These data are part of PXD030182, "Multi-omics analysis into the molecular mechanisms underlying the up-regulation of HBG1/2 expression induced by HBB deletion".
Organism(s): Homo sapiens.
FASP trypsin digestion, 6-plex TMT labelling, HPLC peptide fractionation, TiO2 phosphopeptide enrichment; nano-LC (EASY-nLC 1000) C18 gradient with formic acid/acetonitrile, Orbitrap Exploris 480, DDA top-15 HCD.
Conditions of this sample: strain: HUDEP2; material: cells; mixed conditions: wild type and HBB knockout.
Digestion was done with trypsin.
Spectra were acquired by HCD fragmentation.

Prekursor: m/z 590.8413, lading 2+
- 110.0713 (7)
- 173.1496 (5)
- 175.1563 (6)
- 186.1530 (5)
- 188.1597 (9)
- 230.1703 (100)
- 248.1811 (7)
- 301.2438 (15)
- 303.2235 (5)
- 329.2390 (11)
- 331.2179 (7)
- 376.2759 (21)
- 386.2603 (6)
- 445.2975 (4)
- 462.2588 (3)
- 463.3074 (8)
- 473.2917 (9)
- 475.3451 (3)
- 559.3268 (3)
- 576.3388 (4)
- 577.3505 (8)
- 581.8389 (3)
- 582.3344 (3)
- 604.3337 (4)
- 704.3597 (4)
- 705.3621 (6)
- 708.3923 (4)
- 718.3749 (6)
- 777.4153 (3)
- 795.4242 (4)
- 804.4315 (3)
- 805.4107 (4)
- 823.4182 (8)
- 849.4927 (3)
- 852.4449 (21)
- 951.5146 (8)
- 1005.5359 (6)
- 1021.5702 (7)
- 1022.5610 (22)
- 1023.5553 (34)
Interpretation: (tmt)-VGSMNSK(tmt)
Confidence in the match: very strong, 99%
Molecular formula: C44[13C]8H91N11[15N]2O15S
Theoretical neutral mass: 1179.6687 Da
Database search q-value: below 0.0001
Protein's organism: Homo sapiens
Ions assigned: 376.2759 [y1+], 463.3074 [y2+], 577.3505 [y3+], 708.3923 [y4+], 795.4242 [y5+], 852.4449 [y6+], 329.2390 [b1+], 386.2603 [b2+], 473.2917 [b3+], 604.3337 [b4+], 718.3749 [b5+], 805.4107 [b6+], 777.4153 [y5-H2O+], 301.2438 [a1+], 445.2975 [a3+], 576.3388 [a4+], 581.8389 [parent-H2O++], 582.3344 [parent-NH3++], 230.1703 [cleaved tag]